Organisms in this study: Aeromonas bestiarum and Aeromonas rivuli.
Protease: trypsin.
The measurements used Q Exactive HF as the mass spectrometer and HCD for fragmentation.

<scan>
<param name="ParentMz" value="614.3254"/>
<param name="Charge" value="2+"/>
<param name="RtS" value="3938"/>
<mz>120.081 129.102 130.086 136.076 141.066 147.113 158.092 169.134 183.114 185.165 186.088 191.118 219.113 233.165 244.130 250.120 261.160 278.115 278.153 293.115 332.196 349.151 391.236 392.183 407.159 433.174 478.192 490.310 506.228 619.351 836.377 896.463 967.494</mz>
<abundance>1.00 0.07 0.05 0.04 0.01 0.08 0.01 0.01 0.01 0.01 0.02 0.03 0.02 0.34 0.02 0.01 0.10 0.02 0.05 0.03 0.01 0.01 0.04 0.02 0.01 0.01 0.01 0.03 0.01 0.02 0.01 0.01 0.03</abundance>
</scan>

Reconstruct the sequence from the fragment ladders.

Neutral mass 1226.636 Da (precursor m/z 614.3254, 2+).

y ions in order from the C-terminus, measured from water plus a proton (19.018):
y1 147.113: +128.095 = K
y2 278.153: +131.040 = M
y3 391.236: +113.083 = L/I
y4 490.310: +99.074 = V
y5 619.351: +129.041 = E
y7 896.463: +277.112 = a gap that could be N + Y
y8 967.494: +71.031 = A
Subtract the last y ion from the whole peptide (MH+): 260.15 = a gap that could be F + L/I

The b ions, taken from the N-terminus, build up from a proton (1.007):
b2 261.160: +260.153 = a gap that could be F + L/I
b3 332.196: +71.036 = A

From these steps alone: [260.153 Da]A[277.112 Da]EVLMK. Each L may be isoleucine.

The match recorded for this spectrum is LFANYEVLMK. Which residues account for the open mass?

LF weighs 260.152, for the gap of 260.153.
NY weighs 277.106, for the gap of 277.112.
The whole peptide comes to 1226.637 Da, against 1226.636 measured.

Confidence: very high, 99%
Ion assignments: 120.081 -> imm. F, 129.102 -> y1-H2O+, 130.086 -> y1-NH3+, 136.076 -> imm. Y, 147.113 -> y1+, 158.092 -> AN-CO internal, 186.088 -> AN internal, 191.118 -> FA-CO internal, 219.113 -> FA internal, 233.165 -> a2+, 250.120 -> NY-CO internal, 261.160 -> b2+, 278.115 -> NY internal, 278.153 -> y2+, 293.115 -> YE internal, 332.196 -> b3+, 349.151 -> ANY internal, 391.236 -> y3+, 392.183 -> YEV internal, 407.159 -> NYE internal, 478.192 -> ANYE internal, 490.310 -> y4+, 506.228 -> NYEV internal, 619.351 -> y5+, 896.463 -> y7+, 967.494 -> y8+